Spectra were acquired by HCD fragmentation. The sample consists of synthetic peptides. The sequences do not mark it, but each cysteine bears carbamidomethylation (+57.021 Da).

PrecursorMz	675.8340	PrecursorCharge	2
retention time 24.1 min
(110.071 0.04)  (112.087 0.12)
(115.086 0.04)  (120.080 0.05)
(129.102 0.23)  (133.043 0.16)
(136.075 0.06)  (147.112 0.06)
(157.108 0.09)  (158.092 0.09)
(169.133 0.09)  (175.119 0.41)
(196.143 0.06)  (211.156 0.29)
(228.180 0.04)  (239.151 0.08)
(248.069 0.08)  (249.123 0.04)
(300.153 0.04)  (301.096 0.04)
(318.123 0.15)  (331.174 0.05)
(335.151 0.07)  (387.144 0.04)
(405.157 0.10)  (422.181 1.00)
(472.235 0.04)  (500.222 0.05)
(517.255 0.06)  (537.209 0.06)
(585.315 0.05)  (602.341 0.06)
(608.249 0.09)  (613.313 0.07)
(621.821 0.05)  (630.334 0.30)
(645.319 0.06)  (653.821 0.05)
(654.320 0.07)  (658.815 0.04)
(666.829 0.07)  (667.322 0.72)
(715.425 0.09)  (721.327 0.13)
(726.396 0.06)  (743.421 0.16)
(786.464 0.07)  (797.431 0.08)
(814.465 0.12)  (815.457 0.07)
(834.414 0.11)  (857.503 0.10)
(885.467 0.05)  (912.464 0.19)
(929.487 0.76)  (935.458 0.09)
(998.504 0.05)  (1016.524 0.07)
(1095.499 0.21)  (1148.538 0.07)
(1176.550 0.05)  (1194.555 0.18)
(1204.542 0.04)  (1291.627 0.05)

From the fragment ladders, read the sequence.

The precursor m/z of 675.8340 at charge 2+ translates to a neutral mass of 1349.653 Da.

Reading the y ions from the C-terminus, with water plus a proton (19.018) as the start:
y1 175.119: +156.101 = R
y2 335.151: +160.032 = C(+57.02)
y3 422.181: +87.030 = S
y4 537.209: +115.028 = D
y5 608.249: +71.040 = A
y6 721.327: +113.078 = L/I
y7 834.414: +113.087 = L/I
y8 935.458: +101.044 = T
y9 1095.499: +160.041 = C(+57.02)
y10 1194.555: +99.056 = V
Going from the last y ion to the whole peptide (MH+): 156.11 = R

The b ions, taken from the N-terminus, build up from a proton (1.007):
b 517.255: +516.248 = unidentified residues
b 630.334: +113.079 = L/I
b 743.421: +113.087 = L/I
b 814.465: +71.044 = A
b 929.487: +115.022 = D
b 1016.524: +87.037 = S
b 1176.550: +160.026 = C(+57.02)
Interval from the last b ion to the full peptide (MH+ less H2O): 156.10 = R

RVCTILADSCR matches; calculated mass 1349.654 Da. The masses do not tell L from I, so that choice is not read from the ladders.

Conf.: 99%
Assignments:
y1 175.12
y2 335.15
y3 422.18
y4 537.21
y5 608.25
y6 721.33
y7 834.41
y8 935.46
y9 1095.50
y10 1194.56
b4 517.26
b5 630.33
b6 743.42
b7 814.47
b8 929.49
b9 1016.52
b10 1176.55
y1-H2O 157.11
y1-NH3 158.09
y2-NH3 318.12
y3-NH3 405.16
b2-NH3 239.15
b4-NH3 500.22
b5-NH3 613.31
b6-NH3 726.40
b7-NH3 797.43
b8-NH3 912.46
b9-H2O 998.50
a2 228.18
a5 602.34
a6 715.43
a7 786.46
precursor-H2O 2+ 666.83
precursor-NH3 2+ 667.32
int SC 248.07
int LAD 300.15
imm. R-NH3 112.09
imm. C(cam) 133.04